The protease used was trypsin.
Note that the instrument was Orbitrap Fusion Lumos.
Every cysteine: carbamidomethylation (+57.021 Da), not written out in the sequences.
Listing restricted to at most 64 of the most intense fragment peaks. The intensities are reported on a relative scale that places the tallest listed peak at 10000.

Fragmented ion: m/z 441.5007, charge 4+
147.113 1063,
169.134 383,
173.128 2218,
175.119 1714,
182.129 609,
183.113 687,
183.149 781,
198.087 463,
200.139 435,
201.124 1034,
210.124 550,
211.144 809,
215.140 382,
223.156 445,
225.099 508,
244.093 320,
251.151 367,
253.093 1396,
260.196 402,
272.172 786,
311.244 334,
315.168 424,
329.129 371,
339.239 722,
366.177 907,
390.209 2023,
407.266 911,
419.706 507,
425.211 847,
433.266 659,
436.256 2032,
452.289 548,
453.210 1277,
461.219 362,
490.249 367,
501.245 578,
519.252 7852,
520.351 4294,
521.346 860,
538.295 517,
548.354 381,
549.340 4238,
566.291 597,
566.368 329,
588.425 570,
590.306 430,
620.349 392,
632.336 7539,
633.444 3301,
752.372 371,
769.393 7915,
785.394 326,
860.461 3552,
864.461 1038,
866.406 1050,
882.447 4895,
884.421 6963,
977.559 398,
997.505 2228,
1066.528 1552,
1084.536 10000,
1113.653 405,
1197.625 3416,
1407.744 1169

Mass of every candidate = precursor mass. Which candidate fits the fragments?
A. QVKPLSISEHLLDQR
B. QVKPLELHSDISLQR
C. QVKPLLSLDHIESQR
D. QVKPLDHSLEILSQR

C, that is, QVKPLLSLDHIESQR. b and y ions matched: 5 for A, 4 for B, 10 for C and 5 for D.

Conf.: almost certain
Fragment matches:
mz,ion
173.13,internal-LS-CO
175.12,y1
183.11,internal-LS-H2O
183.15,internal-PL-CO
200.14,a2
201.12,internal-LS
210.12,b2-H2O
211.14,internal-PL
223.16,internal-HI-CO
225.10,internal-DH-CO
251.15,internal-HI
253.09,internal-DH
339.24,internal-KPL
366.18,internal-LDH
390.21,y3
436.26,b4-NH3
453.21,internal-SLDH
490.25,y8-H2O++
501.25,y4-H2O
519.25,y4
548.35,b5-H2O
549.34,b5-NH3
566.37,b5
590.31,y10-H2O++
632.34,y5
752.37,y6-NH3
769.39,y6
866.41,y7-H2O
884.42,y7
977.56,b9-NH3
997.51,y8
1066.53,y9-H2O
1084.54,y9
1197.63,y10